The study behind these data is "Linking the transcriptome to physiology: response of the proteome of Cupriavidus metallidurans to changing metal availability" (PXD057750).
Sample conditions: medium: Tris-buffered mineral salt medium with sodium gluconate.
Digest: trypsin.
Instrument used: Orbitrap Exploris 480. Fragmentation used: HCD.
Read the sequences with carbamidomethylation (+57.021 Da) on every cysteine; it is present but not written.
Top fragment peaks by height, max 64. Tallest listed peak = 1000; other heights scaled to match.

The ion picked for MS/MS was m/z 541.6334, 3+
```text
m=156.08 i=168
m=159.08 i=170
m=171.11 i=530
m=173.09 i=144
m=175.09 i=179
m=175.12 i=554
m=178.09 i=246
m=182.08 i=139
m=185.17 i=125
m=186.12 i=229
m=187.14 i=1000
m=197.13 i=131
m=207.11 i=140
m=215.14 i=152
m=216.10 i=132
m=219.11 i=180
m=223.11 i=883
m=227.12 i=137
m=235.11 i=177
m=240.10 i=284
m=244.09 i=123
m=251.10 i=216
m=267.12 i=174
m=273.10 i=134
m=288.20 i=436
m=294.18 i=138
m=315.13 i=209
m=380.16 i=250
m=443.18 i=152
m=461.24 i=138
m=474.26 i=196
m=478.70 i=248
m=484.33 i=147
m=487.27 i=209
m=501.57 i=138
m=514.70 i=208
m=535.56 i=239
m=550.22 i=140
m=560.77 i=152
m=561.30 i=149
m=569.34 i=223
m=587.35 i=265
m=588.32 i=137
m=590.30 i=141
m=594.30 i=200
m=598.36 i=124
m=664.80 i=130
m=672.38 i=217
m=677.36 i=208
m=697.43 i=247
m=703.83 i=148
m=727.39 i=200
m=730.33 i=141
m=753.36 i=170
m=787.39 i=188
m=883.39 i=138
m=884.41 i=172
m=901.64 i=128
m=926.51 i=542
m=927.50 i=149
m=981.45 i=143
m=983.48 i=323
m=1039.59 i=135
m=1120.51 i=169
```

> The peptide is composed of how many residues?
Peptide length = 16 residues.

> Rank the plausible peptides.
VAVADQLGGDKPSPLR (confident, 99%)

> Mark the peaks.
175.12	y1
288.20	y2
569.34	y5
697.43	y6
926.51	y9
1039.59	y10
677.36	y13^2
171.11	b2
315.13	int. ADQ